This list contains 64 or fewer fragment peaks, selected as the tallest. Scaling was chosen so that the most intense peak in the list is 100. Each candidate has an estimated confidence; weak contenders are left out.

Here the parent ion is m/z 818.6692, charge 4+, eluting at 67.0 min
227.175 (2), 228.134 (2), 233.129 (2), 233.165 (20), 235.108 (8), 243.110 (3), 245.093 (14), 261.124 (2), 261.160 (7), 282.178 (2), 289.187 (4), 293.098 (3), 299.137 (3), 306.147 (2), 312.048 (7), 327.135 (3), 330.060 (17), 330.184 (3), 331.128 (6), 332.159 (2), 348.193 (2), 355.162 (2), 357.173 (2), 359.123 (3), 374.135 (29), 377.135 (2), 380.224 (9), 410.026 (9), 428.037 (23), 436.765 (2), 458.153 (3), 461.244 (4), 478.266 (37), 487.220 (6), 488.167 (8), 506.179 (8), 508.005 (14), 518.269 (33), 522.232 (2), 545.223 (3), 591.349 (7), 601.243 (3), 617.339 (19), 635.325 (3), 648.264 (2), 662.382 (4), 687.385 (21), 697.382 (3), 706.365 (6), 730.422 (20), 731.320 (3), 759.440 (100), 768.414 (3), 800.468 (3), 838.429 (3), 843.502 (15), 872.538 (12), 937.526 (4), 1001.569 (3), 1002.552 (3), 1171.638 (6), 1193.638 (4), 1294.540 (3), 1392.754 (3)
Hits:
1) LFSFAESAESHGYQVIIAGAGGAAHLPGMIAAK [0.90]
Mods: none | Elemental formula: C148H227N39O43S | Precursor neutral mass: 3270.648 Da
Peak identities:
ion	m/z
a2	233.165
b2	261.160
y3	289.187
b3-H2O	330.184
b3	348.193
y7	687.385
y8	800.468
y9	937.526
y13	1193.638

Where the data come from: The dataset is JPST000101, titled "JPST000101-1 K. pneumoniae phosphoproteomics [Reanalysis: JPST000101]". Species: Klebsiella pneumoniae. Experimental condition: extract: phosphopeptide enrichment. Proteolysis was carried out with trypsin. Run on TripleTOF 5600.